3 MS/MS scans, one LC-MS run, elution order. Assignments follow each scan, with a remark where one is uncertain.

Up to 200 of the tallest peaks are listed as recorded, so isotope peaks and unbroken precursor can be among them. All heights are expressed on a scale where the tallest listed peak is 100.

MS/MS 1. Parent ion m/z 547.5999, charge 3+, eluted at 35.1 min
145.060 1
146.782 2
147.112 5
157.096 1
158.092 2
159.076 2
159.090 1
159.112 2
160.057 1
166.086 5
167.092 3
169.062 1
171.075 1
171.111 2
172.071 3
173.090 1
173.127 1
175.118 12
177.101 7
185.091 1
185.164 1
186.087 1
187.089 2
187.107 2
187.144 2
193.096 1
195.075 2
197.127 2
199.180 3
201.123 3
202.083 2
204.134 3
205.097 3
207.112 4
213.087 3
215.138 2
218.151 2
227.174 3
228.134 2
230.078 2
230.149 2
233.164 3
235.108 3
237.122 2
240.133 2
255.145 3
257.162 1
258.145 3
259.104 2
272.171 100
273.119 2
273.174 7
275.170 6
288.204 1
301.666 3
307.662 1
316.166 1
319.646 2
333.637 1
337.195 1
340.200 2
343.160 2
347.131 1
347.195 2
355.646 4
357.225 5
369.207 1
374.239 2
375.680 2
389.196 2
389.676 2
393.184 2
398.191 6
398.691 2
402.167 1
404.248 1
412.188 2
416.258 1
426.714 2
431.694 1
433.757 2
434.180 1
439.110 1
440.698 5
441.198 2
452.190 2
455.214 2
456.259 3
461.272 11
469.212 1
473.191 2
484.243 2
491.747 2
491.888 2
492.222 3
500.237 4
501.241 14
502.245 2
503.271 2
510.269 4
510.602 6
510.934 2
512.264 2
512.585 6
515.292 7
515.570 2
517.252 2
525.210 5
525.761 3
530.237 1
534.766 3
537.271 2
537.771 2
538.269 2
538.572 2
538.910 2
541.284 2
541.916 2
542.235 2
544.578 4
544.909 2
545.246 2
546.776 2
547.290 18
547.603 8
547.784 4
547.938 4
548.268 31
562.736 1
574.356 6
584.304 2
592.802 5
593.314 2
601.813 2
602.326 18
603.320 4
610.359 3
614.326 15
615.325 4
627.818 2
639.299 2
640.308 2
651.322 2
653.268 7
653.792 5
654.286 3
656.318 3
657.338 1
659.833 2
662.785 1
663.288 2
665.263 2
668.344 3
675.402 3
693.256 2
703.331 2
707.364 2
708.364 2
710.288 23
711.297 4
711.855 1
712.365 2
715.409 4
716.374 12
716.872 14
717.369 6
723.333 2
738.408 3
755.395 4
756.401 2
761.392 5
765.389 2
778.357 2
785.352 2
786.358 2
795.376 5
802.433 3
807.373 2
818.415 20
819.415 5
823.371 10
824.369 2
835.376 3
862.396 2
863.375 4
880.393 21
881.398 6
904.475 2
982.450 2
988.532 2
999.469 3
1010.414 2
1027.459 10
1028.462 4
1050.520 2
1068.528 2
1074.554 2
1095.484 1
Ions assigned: 272.171 [y(2)] | 710.288 [b(6)] | 880.393 [b(8)] | 818.415 [y(7)] | 614.326 [y(5)] | 501.241 [y(4)] | 175.118 [y(1)] | 823.371 [b(7)] | 1027.459 [b(9)] | 273.174 [y(2) M+1] | 653.268 [b(5)] | 177.101 [int GF-CO] | 881.398 [b(8) M+1] | 525.210 [b(4)] | 819.415 [y(7) M+1] | 761.392 [y(6)] | 440.698 [b(8)^2] | 795.376 [a(7)] | 711.297 [b(6) M+1] | 355.646 [b(6)^2] | 615.325 [y(5) M+1] | 863.375 [b(8)-NH3] | 1028.462 [b(9) M+1] | 213.087 [int DP] | 255.145 [y(2)-NH3] | 999.469 [a(9)] | 205.097 [int GF] | 343.160 [int LND] | 693.256 [b(6)-NH3] | 228.134 [int LN] | 259.104 [b(2)] | 824.369 [b(7) M+1] | 441.198 [b(8)^2 M+1] | 412.188 [b(7)^2] | 452.190 [int EHQG] | 202.083 [int ND-CO] | 230.078 [int ND] | 158.092 [y(1)-NH3] | 541.916 [prec-NH3^3] | 502.245 [y(4) M+1] | 171.111 [int GI] | 988.532 [y(9)] | 431.694 [b(8)-H2O^2] | 347.131 [b(6)-NH3^2] | 186.087 [int QG] | 185.091 [int DP-CO] | 307.662 [y(5)^2] | 145.060 [b(1)]
Candidates, best first:
- [Carbamidomethyl]-SNEHQGIGFLNDPR - 0.65
- SNEH[Carbamidomethyl]QGIGFLNDPR - 0.05
The fragments leave the site open.

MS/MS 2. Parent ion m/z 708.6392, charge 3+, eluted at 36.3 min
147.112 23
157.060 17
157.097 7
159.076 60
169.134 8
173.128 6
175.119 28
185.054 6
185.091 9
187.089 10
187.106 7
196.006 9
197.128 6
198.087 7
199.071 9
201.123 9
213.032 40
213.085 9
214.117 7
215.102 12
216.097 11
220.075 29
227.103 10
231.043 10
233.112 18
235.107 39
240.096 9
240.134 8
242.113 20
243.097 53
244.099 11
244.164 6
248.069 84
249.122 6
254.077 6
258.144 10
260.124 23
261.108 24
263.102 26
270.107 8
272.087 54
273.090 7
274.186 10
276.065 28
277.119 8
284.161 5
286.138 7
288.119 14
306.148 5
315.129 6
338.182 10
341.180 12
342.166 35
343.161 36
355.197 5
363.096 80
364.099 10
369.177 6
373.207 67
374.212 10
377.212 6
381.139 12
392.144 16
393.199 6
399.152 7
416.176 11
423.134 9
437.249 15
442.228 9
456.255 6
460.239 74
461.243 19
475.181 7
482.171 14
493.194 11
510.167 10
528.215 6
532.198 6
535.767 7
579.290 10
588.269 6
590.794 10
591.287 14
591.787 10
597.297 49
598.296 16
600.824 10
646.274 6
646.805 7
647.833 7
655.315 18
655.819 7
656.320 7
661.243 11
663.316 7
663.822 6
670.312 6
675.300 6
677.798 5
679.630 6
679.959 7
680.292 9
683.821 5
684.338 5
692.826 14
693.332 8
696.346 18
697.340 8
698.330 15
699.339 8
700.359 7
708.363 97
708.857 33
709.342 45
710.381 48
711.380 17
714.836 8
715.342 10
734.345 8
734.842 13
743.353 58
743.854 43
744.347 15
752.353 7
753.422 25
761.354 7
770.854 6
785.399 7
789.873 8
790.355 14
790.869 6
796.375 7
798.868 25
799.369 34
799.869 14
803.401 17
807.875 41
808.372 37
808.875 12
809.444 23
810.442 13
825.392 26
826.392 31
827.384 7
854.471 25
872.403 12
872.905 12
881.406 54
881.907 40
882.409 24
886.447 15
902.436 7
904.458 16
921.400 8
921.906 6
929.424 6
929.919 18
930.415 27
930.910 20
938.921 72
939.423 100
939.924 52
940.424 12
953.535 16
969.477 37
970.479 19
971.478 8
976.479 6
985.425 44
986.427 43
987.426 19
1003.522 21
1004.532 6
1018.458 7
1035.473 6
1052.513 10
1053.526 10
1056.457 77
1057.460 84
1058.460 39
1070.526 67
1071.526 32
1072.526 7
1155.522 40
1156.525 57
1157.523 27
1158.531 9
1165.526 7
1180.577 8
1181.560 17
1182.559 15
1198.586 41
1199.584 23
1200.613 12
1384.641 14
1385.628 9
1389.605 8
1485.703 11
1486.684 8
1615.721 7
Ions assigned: 939.423 [y(15)^2 M+1] | 248.069 [b(2)] | 363.096 [b(3)] | 460.239 [y(4)] | 938.921 [y(15)^2] | 373.207 [y(3)] | 1070.526 [y(9)] | 743.353 [y(12)^2] | 881.406 [y(14)^2] | 939.924 [y(15)^2 M+2] | 597.297 [y(5)] | 710.381 [y(6)] | 743.854 [y(12)^2 M+1] | 1198.586 [y(10)] | 807.875 [y(13)^2] | 881.907 [y(14)^2 M+1] | 235.107 [int DF-CO] | 969.477 [y(8)] | 808.372 [y(13)^2 M+1] | 799.369 [y(13)-H2O^2 M+1] | 1071.526 [y(9) M+1] | 220.075 [a(2)] | 276.065 [int C[Carbamidomethyl]D] | 930.415 [y(15)-NH3^2] | 263.102 [int DF] | 798.868 [y(13)-H2O^2] | 882.409 [y(14)^2 M+2] | 147.112 [y(1)] | 260.124 [int TE[Carbamidomethyl]-CO] | 809.444 [y(7)] | 1199.584 [y(10) M+1] | 930.910 [y(15)-NH3^2 M+1] | 461.243 [y(4) M+1] | 970.479 [y(8) M+1] | 929.919 [y(15)-H2O^2] | 1181.560 [y(10)-NH3] | 711.380 [y(6) M+1] | 392.144 [int DFE] | 598.296 [y(5) M+1] | 437.249 [int VLHS] | 1182.559 [y(10)-NH3 M+1] | 591.287 [y(10)-NH3^2] | 692.826 [y(11)^2] | 482.171 [a(4)] | 1384.641 [y(11)] | 799.869 [y(13)-H2O^2 M+2] | 288.119 [int TE[Carbamidomethyl]] | 810.442 [y(7) M+1] | 734.842 [y(12)-NH3^2] | 872.403 [y(14)-H2O^2] | 940.424 [y(15)^2 M+3] | 808.875 [y(13)^2 M+2] | 872.905 [y(14)-H2O^2 M+1] | 1485.703 [y(12)] | 493.194 [int DFET] | 416.176 [int TE[Carbamidomethyl]Q] | 591.787 [y(10)-NH3^2 M+1] | 364.099 [b(3) M+1] | 590.794 [y(10)-H2O^2] | 579.290 [y(5)-H2O] | 374.212 [y(3) M+1] | 1052.513 [y(9)-H2O] | 227.103 [int PE] | 258.144 [y(2)-H2O] | 1053.526 [y(9)-H2O M+1] | 338.182 [int LHS] | 510.167 [b(4)] | 185.091 [int SP] | 442.228 [y(4)-H2O] | 423.134 [int C[Carbamidomethyl]DF] | 680.292 [y(16)^3 M+2] | 1180.577 [y(10)-H2O] | 270.107 [int TE[Carbamidomethyl]-H2O] | 693.332 [y(11)^2 M+1] | 734.345 [y(12)-H2O^2] | 277.119 [int FE] | 971.478 [y(8) M+2] | 187.106 [y(3)^2] | 535.767 [y(9)^2] | 679.959 [y(16)^3 M+1] | 1072.526 [y(9) M+2] | 157.097 [int SP-CO] | 679.630 [y(16)^3] | 315.129 [int E[Carbamidomethyl]Q] | 249.122 [int FE-CO] | 683.821 [y(11)-H2O^2] | 355.197 [y(3)-H2O]
Candidates, best first:
- SC[Carbamidomethyl]DFETE[Carbamidomethyl]QTC[Carbamidomethyl]VLHSPEK - 0.90
Calculated monoisotopic mass: 2122.8936 Da

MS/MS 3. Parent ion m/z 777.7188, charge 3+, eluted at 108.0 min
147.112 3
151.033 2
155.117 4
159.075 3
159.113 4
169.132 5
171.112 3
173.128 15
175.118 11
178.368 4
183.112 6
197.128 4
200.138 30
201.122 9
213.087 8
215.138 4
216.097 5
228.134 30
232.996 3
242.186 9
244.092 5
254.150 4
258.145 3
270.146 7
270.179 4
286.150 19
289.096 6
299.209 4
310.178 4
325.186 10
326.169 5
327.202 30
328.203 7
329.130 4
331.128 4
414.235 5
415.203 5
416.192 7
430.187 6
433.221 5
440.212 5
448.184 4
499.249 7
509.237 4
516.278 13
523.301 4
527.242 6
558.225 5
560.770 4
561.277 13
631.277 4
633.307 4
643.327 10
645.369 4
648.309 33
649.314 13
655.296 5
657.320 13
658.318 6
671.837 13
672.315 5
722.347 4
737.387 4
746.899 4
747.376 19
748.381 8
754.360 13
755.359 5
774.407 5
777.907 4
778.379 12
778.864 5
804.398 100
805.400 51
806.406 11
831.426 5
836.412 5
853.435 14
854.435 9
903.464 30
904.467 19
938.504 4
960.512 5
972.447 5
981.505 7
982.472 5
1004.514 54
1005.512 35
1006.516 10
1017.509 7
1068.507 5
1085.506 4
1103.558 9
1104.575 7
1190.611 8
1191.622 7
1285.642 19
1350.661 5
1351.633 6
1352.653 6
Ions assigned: 804.398 [y(7)] | 1004.514 [y(9)] | 805.400 [y(7) M+1] | 1005.512 [y(9) M+1] | 648.309 [y(5)] | 327.202 [b(3)] | 228.134 [b(2)] | 200.138 [a(2)] | 903.464 [y(8)] | 747.376 [y(6)] | 286.150 [y(2)] | 904.467 [y(8) M+1] | 173.128 [int VT-CO] | 853.435 [b(8)] | 561.277 [y(4)] | 657.320 [b(6)] | 649.314 [y(5) M+1] | 806.406 [y(7) M+2] | 175.118 [y(1)] | 1006.516 [y(9) M+2] | 325.186 [int PVQ] | 201.122 [int VT] | 854.435 [b(8) M+1] | 748.381 [y(6) M+1] | 213.087 [int DP] | 1190.611 [y(11)] | 328.203 [b(3) M+1] | 416.192 [y(3)-NH3] | 1191.622 [y(11) M+1] | 981.505 [b(9)] | 658.318 [b(6) M+1] | 183.112 [int VT-H2O] | 289.096 [int QC[Carbamidomethyl]] | 415.203 [y(3)-H2O] | 433.221 [y(3)] | 836.412 [b(8)-NH3] | 169.132 [int PV-CO] | 414.235 [b(4)] | 244.092 [int QD] | 440.212 [int QDPV] | 216.097 [int SQ] | 448.184 [int C[Carbamidomethyl]SVT] | 631.277 [y(5)-NH3] | 310.178 [b(3)-NH3] | 197.128 [int PV] | 299.209 [a(3)] | 258.145 [int TVG]
Candidates, best first:
- NLVSQDPVQC[Carbamidomethyl]SVTVGVSQFE[Dehydrated]R - 0.90
Calculated monoisotopic mass: 2330.1325 Da

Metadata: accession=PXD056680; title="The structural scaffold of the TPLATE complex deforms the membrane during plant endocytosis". Sample origin: Arabidopsis thaliana. The proteins had been digested by trypsin.